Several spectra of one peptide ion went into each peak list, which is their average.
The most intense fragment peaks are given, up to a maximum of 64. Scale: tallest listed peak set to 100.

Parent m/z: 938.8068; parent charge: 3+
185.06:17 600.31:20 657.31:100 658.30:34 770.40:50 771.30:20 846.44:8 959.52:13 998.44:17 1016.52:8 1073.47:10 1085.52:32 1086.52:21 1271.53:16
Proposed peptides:
#1 LQDAGYVIVGNIGDQWSDILGAPEGAR (0.90)
Modifications: none
Elemental formula: C124H192N34O41
Calculated mass: 2813.3984 Da
Matched intensity: 90%
What each peak is:
y6: 600.31
y7: 657.31
y8: 770.40
y10: 998.44
y11: 1085.52
y12: 1271.53
b9: 959.52
b10: 1016.52
y7 M+1: 658.30
y8 M+1: 771.30
y11 M+1: 1086.52

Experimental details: Species sampled: Zea mays. Fragmentation mode: HCD. Fragment masses are of low resolution, good to about 0.5 m/z.